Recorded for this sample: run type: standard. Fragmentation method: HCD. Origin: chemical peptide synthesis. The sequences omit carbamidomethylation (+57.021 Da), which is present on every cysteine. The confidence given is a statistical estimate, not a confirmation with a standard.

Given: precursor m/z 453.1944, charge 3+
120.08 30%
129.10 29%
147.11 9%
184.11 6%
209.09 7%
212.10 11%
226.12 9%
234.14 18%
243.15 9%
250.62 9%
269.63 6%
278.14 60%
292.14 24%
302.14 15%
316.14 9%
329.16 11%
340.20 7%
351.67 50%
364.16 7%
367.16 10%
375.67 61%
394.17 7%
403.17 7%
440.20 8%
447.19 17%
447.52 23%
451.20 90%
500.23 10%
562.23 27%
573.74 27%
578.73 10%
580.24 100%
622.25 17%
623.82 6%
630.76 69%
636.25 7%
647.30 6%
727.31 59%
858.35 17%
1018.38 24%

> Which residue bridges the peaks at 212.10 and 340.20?
The separation is 128.10, consistent with lysine (K) at residue mass 128.09.

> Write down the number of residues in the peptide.
Residue count: 11.

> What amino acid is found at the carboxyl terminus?
The residue is lysine (K).

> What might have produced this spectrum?
PNKCMFEGCSK (0.99)

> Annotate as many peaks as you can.
ion	m/z
y5	580.24
y4	451.20
y10²⁺	630.76
y6	727.31
imm(F)	120.08
y1-H2O	129.10
y5-H2O	562.23
y9²⁺	573.74
y8	1018.38
precursor-NH3³⁺	447.52
y2	234.14
y10-NH3²⁺	622.25
precursor-H2O³⁺	447.19
y7	858.35
b2	212.10
b4	500.23
b5²⁺	316.14
y1	147.11
b4²⁺	250.62
internal NK	243.15
internal NKC	403.17
b3	340.20
y3	394.17
y6²⁺	364.16
a2	184.11

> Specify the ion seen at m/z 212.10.
m/z 212.10 is labelled b2, which refers to the first 2 residues (PN), charge 1+.

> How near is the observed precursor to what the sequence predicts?
m/z (calc) = 453.1948; error = -0.8 ppm.

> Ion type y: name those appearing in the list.
y1, y2, y3, y4, y5, y6, y7, y8, y9 and y10.